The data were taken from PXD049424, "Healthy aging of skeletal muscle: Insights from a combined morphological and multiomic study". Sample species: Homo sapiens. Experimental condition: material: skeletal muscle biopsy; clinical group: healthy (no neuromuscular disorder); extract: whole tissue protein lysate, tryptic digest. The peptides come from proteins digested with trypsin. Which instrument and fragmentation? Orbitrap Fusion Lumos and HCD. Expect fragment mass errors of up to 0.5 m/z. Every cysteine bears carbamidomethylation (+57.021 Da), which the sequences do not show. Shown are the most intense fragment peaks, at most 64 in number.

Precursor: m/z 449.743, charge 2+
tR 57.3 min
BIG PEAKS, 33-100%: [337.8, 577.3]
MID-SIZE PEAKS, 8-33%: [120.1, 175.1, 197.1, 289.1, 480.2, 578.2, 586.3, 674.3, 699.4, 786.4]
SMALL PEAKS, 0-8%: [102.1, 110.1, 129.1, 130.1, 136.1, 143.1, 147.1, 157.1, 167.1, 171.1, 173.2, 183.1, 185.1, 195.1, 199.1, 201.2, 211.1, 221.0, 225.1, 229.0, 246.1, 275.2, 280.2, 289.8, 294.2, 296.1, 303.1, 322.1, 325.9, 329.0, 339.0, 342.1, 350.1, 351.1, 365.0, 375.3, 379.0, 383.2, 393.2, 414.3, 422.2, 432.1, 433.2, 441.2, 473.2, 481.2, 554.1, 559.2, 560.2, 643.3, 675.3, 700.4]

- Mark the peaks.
  175.1 [y1 +R], 246.1 [y2 +A], 393.2 [y3 +F], 480.2 [y4 +S], 577.3 [y5 +P], 289.1 [y5(2+)], 674.3 [y6 +P], 337.8 [y6(2+)], 225.1 [b2 +[Gln->pyro-Glu]-QL], 322.1 [b3 +P], 157.1 [y1-H2O], 559.2 [y5-H2O], 197.1 [a2], 294.2 [a3], 120.1 [Imm-F], 481.2 [y4 isotope], 578.2 [y5 isotope], 675.3 [y6 isotope]

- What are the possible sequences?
  [Gln->pyro-Glu]-QLPPSFAR
Match confidence: 0.99